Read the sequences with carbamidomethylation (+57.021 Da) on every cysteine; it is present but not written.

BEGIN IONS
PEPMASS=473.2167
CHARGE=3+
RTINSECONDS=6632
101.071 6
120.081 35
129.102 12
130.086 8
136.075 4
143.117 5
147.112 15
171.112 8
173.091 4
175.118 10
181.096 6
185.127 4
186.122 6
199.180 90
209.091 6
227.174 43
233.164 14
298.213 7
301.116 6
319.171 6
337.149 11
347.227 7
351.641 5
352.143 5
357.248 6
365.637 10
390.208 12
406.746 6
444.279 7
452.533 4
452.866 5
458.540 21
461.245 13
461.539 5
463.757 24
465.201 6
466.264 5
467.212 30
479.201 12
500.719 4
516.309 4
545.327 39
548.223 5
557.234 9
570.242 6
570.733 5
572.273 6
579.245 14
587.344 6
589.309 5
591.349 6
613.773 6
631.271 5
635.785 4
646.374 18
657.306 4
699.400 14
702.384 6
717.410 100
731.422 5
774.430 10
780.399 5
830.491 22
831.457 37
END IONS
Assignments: 175.12: y_1 +R, 319.17: y_3 +SG, 390.21: y_4 +A, 461.25: y_5 +A, 589.31: y_6 +Q, 579.25: y_11++, 635.79: y_12++ +L, 572.27: y_6-NH3, 570.24: y_11-H2O++, 570.73: y_11-NH3++, 233.16: a_2, 467.21: precursor-H2O+++, 101.07: imm(Q), 120.08: imm(F)
Proposed sequence: FLSNTEVQAASGR with a calcium ion in place of two protons (+37.947 Da) (unlocalised)
Confidence in the match: 75%
Measured neutral mass: 1416.628 Da

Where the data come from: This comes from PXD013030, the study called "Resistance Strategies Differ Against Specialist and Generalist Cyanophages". Conditions of this sample: organism: Synechococcus; treatment: cyanophage infection. Cleaved with trypsin. MS/MS on Q Exactive, fragmentation by HCD.